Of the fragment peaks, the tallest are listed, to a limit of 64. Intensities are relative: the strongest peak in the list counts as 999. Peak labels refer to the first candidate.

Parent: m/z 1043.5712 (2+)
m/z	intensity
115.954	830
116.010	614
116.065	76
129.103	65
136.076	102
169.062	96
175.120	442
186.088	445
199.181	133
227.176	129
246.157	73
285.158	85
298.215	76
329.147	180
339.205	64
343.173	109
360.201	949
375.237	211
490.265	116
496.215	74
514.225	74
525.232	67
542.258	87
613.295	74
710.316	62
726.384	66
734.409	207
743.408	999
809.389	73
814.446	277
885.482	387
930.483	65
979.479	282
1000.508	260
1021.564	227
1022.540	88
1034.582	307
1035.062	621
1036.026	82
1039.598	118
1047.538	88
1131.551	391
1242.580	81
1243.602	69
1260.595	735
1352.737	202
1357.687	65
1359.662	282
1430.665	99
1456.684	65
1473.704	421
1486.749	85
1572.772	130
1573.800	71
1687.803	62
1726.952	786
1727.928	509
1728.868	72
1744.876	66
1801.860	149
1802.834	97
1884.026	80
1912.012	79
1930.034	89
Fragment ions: 175.120 y1+ | 246.157 y2+ | 360.201 y3+ | 1039.598 y9+ | 1352.737 y12+ | 930.483 y17++ | 227.176 b2+ | 298.215 b3+ | 734.409 b7+ | 1047.538 b10+ | 1726.952 b16+ | 1912.012 b18+ | 343.173 y3-NH3+ | 1021.564 y9-H2O+ | 1486.749 y13-NH3+ | 199.181 a2+ | 1884.026 a18+ | 1034.582 p-H2O++ | 1035.062 p-NH3++ | 339.205 int QPI
What it could be:
- IIAATIENAQPILQIDNAR and a sodium ion in place of a proton (+21.982 Da), position not fixed by the fragments - 0.40

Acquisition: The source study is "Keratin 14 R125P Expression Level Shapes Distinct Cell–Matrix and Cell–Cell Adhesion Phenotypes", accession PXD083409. The specimen is from Homo sapiens. Sample details: material: integrin adhesion complexes from keratinocytes; time: 72 h culture; extract: DTBP-crosslinked integrin adhesion complex isolation, in-gel trypsin digestion. Protein digestion was performed with trypsin. Mass spectrometer: Q Exactive HF.